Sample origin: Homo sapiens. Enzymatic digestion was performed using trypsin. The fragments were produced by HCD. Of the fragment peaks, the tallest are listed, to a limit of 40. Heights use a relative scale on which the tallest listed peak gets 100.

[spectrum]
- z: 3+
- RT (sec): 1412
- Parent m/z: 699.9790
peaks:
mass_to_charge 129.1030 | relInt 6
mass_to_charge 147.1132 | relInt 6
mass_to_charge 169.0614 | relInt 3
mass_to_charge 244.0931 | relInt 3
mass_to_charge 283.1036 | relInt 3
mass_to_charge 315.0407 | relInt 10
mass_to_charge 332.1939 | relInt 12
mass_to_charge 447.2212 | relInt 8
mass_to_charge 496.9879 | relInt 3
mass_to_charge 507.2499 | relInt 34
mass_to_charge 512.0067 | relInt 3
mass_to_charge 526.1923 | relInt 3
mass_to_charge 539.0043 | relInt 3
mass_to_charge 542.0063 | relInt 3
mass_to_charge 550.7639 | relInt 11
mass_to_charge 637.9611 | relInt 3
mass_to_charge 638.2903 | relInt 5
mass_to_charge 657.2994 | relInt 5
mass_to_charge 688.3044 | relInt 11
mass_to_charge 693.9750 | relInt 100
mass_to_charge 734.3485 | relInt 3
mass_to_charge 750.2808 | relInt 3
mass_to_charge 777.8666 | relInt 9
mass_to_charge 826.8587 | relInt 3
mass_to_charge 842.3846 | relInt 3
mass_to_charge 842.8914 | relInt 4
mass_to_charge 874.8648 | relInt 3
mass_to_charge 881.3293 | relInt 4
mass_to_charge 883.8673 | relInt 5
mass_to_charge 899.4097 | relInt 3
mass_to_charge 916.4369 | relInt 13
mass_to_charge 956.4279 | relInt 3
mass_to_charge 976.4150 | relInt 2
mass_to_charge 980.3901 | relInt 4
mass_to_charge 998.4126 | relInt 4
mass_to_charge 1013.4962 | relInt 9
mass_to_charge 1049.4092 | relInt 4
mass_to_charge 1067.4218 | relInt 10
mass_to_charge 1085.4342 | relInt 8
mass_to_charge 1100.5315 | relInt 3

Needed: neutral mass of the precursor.
2096.915 Da. Working: subtract the proton mass 1.00728 from the m/z, then multiply by 3.

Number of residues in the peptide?
Its length is 19 residues.

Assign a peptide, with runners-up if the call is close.
  EGNNESHMVSPPEKDDGQK (very strong, 99%)

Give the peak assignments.
ion	m/z
y1-H2O	129.1030
y1	147.1132
b2-H2O	169.0614
internal-NE	244.0931
b3-H2O	283.1036
y3	332.1939
y4	447.2212
y9^2	507.2499
b5-H2O	526.1923
y10^2	550.7639
y17^3	637.9611
y17^3 iso1	638.2903
y12-NH3^2	657.2994
prec-H2O^3	693.9750
y13^2	734.3485
b7-H2O	750.2808
y14^2	777.8666
y15^2	842.3846
y15^2 iso1	842.8914
b16-H2O^2	874.8648
b8-H2O	881.3293
b16^2	883.8673
y16^2	899.4097
y8	916.4369
y17^2	956.4279
b18^2	976.4150
b9-H2O	980.3901
b9	998.4126
y9	1013.4962
b10-H2O	1067.4218
b10	1085.4342
y10	1100.5315